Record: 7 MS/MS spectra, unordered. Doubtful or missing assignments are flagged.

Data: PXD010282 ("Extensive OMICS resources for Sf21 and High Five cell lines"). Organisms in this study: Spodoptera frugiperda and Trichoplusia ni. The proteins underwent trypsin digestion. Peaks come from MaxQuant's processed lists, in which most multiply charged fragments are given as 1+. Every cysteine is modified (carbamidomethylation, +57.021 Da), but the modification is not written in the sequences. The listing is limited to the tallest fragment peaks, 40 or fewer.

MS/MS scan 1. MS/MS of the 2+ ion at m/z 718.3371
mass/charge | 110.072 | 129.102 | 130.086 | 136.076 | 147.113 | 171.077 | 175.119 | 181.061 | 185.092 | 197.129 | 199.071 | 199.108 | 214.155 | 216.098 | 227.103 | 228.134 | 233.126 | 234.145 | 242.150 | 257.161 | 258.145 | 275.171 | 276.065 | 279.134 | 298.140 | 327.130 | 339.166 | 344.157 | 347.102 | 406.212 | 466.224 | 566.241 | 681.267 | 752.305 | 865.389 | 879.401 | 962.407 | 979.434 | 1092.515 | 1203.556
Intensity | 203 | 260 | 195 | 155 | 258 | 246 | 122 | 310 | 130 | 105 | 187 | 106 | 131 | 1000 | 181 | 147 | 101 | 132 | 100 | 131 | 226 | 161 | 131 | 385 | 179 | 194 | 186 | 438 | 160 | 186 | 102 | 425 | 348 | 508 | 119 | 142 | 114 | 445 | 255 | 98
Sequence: SQQLNLADCMQK (0.99)
Precursor error: +0.1 ppm
Explained intensity: 69%
Residues the ladder does not order: S1-Q2
Assignments: 216.098 = b(2), 752.305 = y(6), 979.434 = y(8), 344.157 = b(3), 566.241 = y(4), 681.267 = y(5), 129.102 = y(1)-H2O, 147.113 = y(1), 1092.515 = y(9), 258.145 = y(2)-NH3, 130.086 = y(1)-NH3, 327.130 = b(3)-NH3, 199.071 = b(2)-NH3, 406.212 = y(3), 275.171 = y(2), 347.102 = ADC internal, 228.134 = LN internal, 257.161 = y(2)-H2O, 214.155 = QL-CO internal, 276.065 = DC internal, 865.389 = y(7), 962.407 = y(8)-NH3, 242.150 = QL internal, 1203.556 = y(10)-NH3

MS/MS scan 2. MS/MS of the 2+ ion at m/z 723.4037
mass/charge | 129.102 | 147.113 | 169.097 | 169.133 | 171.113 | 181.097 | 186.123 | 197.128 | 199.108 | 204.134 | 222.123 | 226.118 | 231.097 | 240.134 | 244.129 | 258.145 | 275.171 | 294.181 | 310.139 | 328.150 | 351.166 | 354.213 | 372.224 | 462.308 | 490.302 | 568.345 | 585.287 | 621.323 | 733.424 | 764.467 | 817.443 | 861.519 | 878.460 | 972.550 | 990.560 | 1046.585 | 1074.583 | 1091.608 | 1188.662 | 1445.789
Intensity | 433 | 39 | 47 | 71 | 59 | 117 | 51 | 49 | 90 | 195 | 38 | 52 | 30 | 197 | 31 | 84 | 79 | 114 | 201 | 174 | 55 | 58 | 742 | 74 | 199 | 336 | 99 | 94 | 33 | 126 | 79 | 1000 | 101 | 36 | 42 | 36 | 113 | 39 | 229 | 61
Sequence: KEPTEPPVPVPAGK (0.99)
Precursor error: +0.2 ppm
Explained intensity: 95%
Residues the ladder does not order: K1-E2, P7-V8, P9-V10
Assignments: 861.519 = y(9), 372.224 = y(4), 129.102 = y(1)-H2O, 568.345 = y(6), 1188.662 = y(12), 310.139 = EPT-H2O internal, 490.302 = PPVPV internal, 240.134 = b(2)-H2O, 204.134 = y(2), 328.150 = EPT internal, 764.467 = y(8), 181.097 = PT-H2O internal, 294.181 = PPV internal, 1074.583 = b(10), 878.460 = b(8), 585.287 = b(5), 621.323 = PTEPPV internal, 199.108 = PT internal, 258.145 = b(2), 275.171 = y(3), 169.133 = PV-CO internal, 1445.789 = parent, 171.113 = PT-CO internal, 354.213 = y(4)-H2O, 226.118 = PAG internal, 186.123 = y(2)-H2O, 197.128 = PV internal, 169.097 = PA internal, 990.560 = y(10), 1091.608 = y(11), 147.113 = y(1), 1046.585 = a(10), 972.550 = y(10)-H2O, 231.097 = TE internal

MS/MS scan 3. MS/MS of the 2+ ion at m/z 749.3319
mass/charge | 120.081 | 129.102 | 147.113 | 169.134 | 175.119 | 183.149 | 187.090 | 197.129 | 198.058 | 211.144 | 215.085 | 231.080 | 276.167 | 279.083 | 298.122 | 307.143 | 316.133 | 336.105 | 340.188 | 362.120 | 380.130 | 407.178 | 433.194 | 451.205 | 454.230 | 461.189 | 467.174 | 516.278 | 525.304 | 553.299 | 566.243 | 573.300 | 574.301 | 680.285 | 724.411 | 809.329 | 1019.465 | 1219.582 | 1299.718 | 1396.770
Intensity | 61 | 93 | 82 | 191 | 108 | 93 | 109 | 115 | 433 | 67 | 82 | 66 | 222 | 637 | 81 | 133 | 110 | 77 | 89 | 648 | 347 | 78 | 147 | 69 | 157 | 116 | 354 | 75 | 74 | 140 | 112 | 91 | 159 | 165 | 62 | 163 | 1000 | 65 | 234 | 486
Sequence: M(ox)MTVPLENVCCK (0.35) / M(ox)MTVPIENVCCK (0.35) / MM(ox)TVPLENVCCK (0.25)
Assignments under the best match: 1019.465 = y(8), 362.120 = b(3)-H2O, 279.083 = b(2), 467.174 = y(3), 380.130 = b(3), 169.134 = VP-CO internal, 680.285 = y(5), 809.329 = y(6), 454.230 = PLEN internal, 553.299 = PLENV internal, 307.143 = y(2), 461.189 = b(4)-H2O, 197.129 = VP internal, 566.243 = y(4), 316.133 = b(3)-CH4SO, 183.149 = PL-CO internal, 129.102 = y(1)-H2O, 340.188 = PLE internal, 215.085 = b(2)-CH4SO, 147.113 = y(1), 211.144 = PL internal, 1219.582 = y(10)

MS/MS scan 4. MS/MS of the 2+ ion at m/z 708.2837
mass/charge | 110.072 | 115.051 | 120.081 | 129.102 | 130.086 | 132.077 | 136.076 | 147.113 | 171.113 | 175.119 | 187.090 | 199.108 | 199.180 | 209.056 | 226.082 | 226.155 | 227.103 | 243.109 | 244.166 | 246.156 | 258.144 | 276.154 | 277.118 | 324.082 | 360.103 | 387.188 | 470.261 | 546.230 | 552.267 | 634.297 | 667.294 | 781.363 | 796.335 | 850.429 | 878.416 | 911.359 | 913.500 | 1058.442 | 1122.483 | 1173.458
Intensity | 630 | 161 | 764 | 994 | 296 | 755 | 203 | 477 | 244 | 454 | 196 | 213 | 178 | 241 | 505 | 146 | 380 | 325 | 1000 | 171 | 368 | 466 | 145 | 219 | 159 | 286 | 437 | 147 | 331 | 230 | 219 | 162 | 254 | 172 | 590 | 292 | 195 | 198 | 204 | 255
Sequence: NQDFDEDFEEK (0.99)
Precursor error: +0.3 ppm
Explained intensity: 45%
Residues the ladder does not order: N1-Q2, F8-E9
Assignments: 129.102 = y(1)-H2O, 120.081 = F immonium, 226.082 = b(2)-NH3, 147.113 = y(1), 276.154 = y(2), 258.144 = y(2)-H2O, 552.267 = y(4), 243.109 = b(2), 130.086 = y(1)-NH3, 911.359 = y(7), 387.188 = y(3)-H2O, 1173.458 = y(9), 796.335 = y(6), 667.294 = y(5), 1058.442 = y(8), 360.103 = DED internal

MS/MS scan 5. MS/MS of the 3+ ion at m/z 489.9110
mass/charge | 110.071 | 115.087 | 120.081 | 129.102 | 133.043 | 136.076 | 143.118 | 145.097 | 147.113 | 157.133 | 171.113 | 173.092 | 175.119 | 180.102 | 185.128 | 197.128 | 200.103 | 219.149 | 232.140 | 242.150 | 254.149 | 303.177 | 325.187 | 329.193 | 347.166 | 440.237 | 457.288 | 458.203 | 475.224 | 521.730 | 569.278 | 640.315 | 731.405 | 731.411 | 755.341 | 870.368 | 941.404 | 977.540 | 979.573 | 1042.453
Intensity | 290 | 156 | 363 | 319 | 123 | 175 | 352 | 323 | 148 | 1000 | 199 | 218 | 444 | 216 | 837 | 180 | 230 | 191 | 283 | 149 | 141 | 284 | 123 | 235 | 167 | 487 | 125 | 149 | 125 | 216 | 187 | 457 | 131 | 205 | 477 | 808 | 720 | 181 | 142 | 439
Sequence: LAAGLTADDAEHGAR (0.99)
Precursor error: -0.1 ppm
Explained intensity: 68%
Residues the ladder does not order: L1-A2, A3-L5, G13-A14
Assignments: 157.133 = a(2), 185.128 = b(2), 870.368 = y(8), 941.404 = y(9), 440.237 = y(4), 755.341 = y(7), 640.315 = y(6), 175.119 = y(1), 1042.453 = y(10), 143.118 = GL-CO internal, 145.097 = TA-CO internal, 110.071 = H immonium, 303.177 = y(3), 200.103 = AAG internal, 173.092 = TA internal, 521.730 = y(10)(2+), 171.113 = GL internal, 569.278 = y(5), 242.150 = AGL internal

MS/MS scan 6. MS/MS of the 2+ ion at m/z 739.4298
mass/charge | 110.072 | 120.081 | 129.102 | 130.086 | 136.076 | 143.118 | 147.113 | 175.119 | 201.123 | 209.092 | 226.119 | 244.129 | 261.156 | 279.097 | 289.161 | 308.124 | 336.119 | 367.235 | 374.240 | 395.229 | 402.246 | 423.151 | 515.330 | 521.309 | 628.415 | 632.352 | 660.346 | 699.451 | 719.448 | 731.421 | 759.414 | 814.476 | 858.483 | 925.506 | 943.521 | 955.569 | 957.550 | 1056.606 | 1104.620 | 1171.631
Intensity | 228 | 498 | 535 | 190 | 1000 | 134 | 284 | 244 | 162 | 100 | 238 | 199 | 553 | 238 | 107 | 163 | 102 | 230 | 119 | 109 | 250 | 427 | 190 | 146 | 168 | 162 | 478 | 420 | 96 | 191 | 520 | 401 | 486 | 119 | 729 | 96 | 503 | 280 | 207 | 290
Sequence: (pyro)-QIGIQHVVVFINK (0.99)
Precursor error: -0.2 ppm
Explained intensity: 50%
Residues the ladder does not order: Q1-I4
Assignments: 261.156 = y(2), 129.102 = y(1)-H2O, 759.414 = b(7), 957.550 = b(9), 120.081 = F immonium, 858.483 = b(8), 660.346 = b(6), 147.113 = y(1), 367.235 = a(4), 110.072 = H immonium, 1104.620 = b(10), 244.129 = y(2)-NH3, 731.421 = a(7), 130.086 = y(1)-NH3, 632.352 = a(6), 521.309 = y(4), 374.240 = y(3), 395.229 = b(4), 955.569 = y(8), 719.448 = y(6)

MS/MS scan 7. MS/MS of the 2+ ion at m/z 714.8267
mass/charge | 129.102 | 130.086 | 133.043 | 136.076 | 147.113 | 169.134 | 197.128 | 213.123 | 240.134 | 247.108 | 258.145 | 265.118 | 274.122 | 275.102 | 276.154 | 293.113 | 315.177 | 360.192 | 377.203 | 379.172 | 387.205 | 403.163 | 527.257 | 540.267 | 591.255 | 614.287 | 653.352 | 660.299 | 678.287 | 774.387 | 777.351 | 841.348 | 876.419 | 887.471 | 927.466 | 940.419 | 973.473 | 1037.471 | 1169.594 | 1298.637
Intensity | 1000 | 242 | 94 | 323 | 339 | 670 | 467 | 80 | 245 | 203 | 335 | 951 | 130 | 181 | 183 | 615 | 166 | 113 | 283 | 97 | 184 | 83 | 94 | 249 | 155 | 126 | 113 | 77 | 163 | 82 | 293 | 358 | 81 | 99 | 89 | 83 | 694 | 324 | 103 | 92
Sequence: EYVPVYSPDM(ox)GR (0.99)
Precursor error: -0.2 ppm
Explained intensity: 47%
Residues the ladder does not order: E1-Y2, P8-D9, M10-R12
Assignments: 265.118 = a(2), 973.473 = y(9)-CH4SO, 293.113 = b(2), 841.348 = y(7), 1037.471 = y(9), 136.076 = Y immonium, 777.351 = y(7)-CH4SO, 275.102 = b(2)-H2O, 315.177 = y(3)-CH4SO, 678.287 = y(6), 591.255 = y(5), 614.287 = y(6)-CH4SO, 360.192 = YVP internal, 379.172 = y(3), 527.257 = y(5)-CH4SO, 940.419 = y(8), 876.419 = y(8)-CH4SO